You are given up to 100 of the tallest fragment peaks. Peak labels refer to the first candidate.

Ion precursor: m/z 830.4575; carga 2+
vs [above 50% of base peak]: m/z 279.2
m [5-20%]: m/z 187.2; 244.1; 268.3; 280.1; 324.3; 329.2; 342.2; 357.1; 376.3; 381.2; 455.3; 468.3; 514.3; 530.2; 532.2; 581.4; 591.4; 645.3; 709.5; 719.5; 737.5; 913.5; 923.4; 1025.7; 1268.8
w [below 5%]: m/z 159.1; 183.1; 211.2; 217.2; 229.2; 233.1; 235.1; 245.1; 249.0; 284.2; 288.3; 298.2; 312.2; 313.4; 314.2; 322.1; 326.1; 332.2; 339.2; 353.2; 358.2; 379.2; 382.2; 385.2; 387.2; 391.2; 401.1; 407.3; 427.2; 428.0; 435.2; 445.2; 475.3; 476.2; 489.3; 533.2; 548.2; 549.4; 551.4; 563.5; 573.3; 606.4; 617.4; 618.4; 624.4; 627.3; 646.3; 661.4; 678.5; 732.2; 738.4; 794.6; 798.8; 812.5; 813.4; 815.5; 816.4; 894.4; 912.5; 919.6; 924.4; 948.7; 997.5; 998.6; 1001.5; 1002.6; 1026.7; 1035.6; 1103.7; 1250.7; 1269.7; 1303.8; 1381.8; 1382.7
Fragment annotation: 279.2 y2; 923.4 y8; 1303.8 y12; 187.2 b2; 244.1 b3; 624.4 b7; 737.5 b8; 1268.8 b13; 1381.8 b14; 339.2 b4-H2O; 549.4 b6-H2O; 606.4 b7-H2O; 719.5 b8-H2O; 1103.7 b12-H2O; 1250.7 b13-H2O; 159.1 a2; 329.2 a4; 919.6 a10; 738.4 b8 isotope; 924.4 y8 isotope; 1269.7 b13 isotope; 1382.7 b14 isotope
Top hit: SVGLPIGLPLSSM[Oxidation]IPY (prob. 0.70)
Observed mass: 1658.900 Da

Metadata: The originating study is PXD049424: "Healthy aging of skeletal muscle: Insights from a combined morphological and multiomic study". Biological source: Homo sapiens. Experimental condition: material: skeletal muscle biopsy; clinical group: healthy (no neuromuscular disorder); extract: whole tissue protein lysate, tryptic digest. Proteolytic enzyme: trypsin. Recorded with HCD fragmentation (instrument: Orbitrap Fusion Lumos). Low-resolution MS/MS; allow 0.5 m/z on fragment masses.